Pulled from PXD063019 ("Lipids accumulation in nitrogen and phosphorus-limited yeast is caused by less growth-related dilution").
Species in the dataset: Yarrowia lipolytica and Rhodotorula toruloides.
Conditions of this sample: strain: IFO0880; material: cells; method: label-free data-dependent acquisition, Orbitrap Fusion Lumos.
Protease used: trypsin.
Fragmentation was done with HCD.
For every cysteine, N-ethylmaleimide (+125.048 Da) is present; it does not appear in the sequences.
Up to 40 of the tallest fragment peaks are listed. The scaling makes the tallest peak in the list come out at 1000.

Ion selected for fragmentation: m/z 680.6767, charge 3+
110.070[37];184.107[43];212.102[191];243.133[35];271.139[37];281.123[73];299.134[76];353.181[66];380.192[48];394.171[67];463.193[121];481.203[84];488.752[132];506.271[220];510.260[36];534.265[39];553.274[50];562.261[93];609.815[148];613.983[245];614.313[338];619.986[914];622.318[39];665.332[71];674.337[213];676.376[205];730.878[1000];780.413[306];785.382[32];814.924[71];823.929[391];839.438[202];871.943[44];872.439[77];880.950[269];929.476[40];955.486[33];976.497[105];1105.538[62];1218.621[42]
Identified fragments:
m/z 506.271: y(4)
m/z 676.376: y(6) +GL
m/z 839.438: y(7) +Y
m/z 976.497: y(8) +H
m/z 488.752: y(8)(2+)
m/z 1105.538: y(9) +E
m/z 553.274: y(9)(2+)
m/z 1218.621: y(10) +L
m/z 609.815: y(10)(2+)
m/z 674.337: y(11)(2+) +E
m/z 730.878: y(12)(2+) +L
m/z 780.413: y(13)(2+) +V
m/z 823.929: y(14)(2+) +S
m/z 880.950: y(15)(2+) +N
m/z 929.476: y(16)(2+) +P
m/z 619.986: y(16)(3+)
m/z 394.171: b(4)
m/z 481.203: b(5) +S
m/z 665.332: y(11)-H2O(2+)
m/z 814.924: y(14)-H2O(2+)
m/z 871.943: y(15)-H2O(2+)
m/z 872.439: y(15)-NH3(2+)
m/z 463.193: b(5)-H2O
m/z 562.261: b(6)-H2O
m/z 184.107: int. PN-CO
m/z 212.102: int. PN
m/z 243.133: int. LE
m/z 281.123: int. PNS-H2O
m/z 299.134: int. PNS
m/z 380.192: int. LEH
m/z 110.070: immonium H
Candidate sequences:
1) [Glu->pyro-Glu]-EAPNSVLELEHYGLPFSR, fair, 70%
Observed mass: 2039.008 Da